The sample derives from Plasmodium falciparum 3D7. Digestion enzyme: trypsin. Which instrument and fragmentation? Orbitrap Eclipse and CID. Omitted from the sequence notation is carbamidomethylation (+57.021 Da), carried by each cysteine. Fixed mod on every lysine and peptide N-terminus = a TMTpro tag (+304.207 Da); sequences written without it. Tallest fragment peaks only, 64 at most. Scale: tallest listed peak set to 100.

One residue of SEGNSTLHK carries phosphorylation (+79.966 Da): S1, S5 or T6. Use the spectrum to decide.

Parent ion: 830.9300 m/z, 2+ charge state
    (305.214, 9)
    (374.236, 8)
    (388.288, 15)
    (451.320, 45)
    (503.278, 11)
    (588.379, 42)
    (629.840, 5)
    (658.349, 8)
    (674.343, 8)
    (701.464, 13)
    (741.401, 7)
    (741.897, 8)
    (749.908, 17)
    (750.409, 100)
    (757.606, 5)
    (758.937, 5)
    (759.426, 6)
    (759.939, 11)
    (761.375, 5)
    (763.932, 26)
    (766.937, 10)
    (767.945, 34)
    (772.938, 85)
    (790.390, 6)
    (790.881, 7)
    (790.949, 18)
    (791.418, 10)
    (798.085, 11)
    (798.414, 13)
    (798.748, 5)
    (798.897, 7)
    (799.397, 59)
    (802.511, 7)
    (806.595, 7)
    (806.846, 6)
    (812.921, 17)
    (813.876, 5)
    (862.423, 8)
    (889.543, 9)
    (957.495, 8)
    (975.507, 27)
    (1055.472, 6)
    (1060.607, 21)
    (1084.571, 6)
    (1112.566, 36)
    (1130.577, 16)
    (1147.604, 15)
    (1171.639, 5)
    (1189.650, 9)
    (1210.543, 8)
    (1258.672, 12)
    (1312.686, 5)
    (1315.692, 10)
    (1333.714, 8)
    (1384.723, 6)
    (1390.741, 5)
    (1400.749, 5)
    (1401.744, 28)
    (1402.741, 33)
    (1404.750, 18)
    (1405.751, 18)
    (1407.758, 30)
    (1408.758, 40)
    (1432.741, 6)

The modification is placed on S1, which gives S[Phospho]EGNSTLHK. When tested against y5 at 889.543, y7 at 1060.607 and y8 at 1189.650, the placement at S1 holds and the placement at S5 does not. The ions y5 at 889.543, y7 at 1060.607 and y8 at 1189.650 fit S1 and not T6.

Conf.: 99%
Ion assignments:
305.214 → cleaved tag
451.320 → y1
503.278 → b2-H3PO4
588.379 → y2
674.343 → b4-H3PO4
701.464 → y3
761.375 → b5-H3PO4
802.511 → y4
862.423 → b6-H3PO4
889.543 → y5
975.507 → b7-H3PO4
1055.472 → b7-H2O
1060.607 → y7
1112.566 → b8-H3PO4
1171.639 → y8-H2O
1189.650 → y8
1210.543 → b8